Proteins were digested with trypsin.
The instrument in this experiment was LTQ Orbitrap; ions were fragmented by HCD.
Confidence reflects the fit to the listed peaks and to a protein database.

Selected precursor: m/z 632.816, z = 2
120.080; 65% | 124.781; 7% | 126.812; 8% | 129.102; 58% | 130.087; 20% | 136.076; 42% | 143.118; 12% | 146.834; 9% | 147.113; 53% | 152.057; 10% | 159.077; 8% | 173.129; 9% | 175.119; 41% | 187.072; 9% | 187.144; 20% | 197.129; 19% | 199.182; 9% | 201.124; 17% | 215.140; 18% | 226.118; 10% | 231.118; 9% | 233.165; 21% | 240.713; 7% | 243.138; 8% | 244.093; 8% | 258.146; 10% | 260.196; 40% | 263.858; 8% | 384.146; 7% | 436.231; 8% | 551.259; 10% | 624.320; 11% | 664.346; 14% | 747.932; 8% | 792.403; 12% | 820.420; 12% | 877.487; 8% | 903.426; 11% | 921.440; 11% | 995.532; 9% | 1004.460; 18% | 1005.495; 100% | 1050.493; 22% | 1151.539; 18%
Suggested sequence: LTEEQLDNFR
Assignment confidence: 99%
Alternative assignments: none found
Mods: none; Formula: C54H85N15O20; Explained intensity: 32%; Bonds covered: 8 of 9; Precursor neutral mass: 1263.617 Da
Assignments:
120.080; 65% [F immonium] | 124.781; 7% [?] | 126.812; 8% [?] | 129.102; 58% [?] | 130.087; 20% [?] | 136.076; 42% [?] | 143.118; 12% [?] | 146.834; 9% [?] | 147.113; 53% [?] | 152.057; 10% [?] | 159.077; 8% [?] | 173.129; 9% [?] | 175.119; 41% [y1] | 187.072; 9% [?] | 187.144; 20% [a2] | 197.129; 19% [b2-H2O] | 199.182; 9% [?] | 201.124; 17% [?] | 215.140; 18% [b2] | 226.118; 10% [?] | 231.118; 9% [?] | 233.165; 21% [?] | 240.713; 7% [?] | 243.138; 8% [?] | 244.093; 8% [?] | 258.146; 10% [?] | 260.196; 40% [?] | 263.858; 8% [?] | 384.146; 7% [?] | 436.231; 8% [y3] | 551.259; 10% [y4] | 624.320; 11% [?] | 664.346; 14% [y5] | 747.932; 8% [?] | 792.403; 12% [y6] | 820.420; 12% [?] | 877.487; 8% [?] | 903.426; 11% [y7-H2O] | 921.440; 11% [y7] | 995.532; 9% [?] | 1004.460; 18% [?] | 1005.495; 100% [?] | 1050.493; 22% [y8] | 1151.539; 18% [y9]